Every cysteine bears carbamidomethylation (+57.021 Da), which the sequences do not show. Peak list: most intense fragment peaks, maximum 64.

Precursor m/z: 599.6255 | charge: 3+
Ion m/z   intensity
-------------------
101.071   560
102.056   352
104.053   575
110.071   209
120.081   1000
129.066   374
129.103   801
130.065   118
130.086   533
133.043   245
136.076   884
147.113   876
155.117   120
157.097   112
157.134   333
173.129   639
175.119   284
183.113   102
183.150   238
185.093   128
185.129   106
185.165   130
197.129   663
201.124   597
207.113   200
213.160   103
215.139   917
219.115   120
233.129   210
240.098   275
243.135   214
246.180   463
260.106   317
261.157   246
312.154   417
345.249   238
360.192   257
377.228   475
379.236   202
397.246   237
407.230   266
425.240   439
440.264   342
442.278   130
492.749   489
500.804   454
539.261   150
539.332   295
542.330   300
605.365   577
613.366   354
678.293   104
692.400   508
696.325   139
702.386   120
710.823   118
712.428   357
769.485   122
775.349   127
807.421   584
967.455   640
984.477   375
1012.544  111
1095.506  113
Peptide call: EISIMQQCDSPYVVK, high
Modifications: only the fixed ones
Precursor mass error: +3.5 ppm
Residues whose order the peaks leave open: E1-I2, S3-Q6, P11-Y12
Peak assignments: 101.071 (imm. Q); 102.056 (a1); 104.053 (imm. M); 129.103 (y1-H2O); 130.086 (y1-NH3); 133.043 (imm. C(cam)); 136.076 (imm. Y); 147.113 (y1); 157.097 (internal-SP-CO); 173.129 (y3++); 183.113 (internal-IS-H2O); 185.093 (internal-SP); 201.124 (internal-IS); 215.139 (a2); 243.135 (b2); 246.180 (y2); 260.106 (internal-MQ); 312.154 (b3-H2O); 345.249 (y3); 360.192 (internal-PYV); 425.240 (b4-H2O); 539.261 (y9-H2O++); 605.365 (y5); 692.400 (y6); 807.421 (y7); 967.455 (y8); 1095.506 (y9)

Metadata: The biological material was derived from Homo sapiens. Sample conditions: material: cell line; strain: OVCA433. Proteins were cut into peptides with trypsin. Acquired with HCD fragmentation.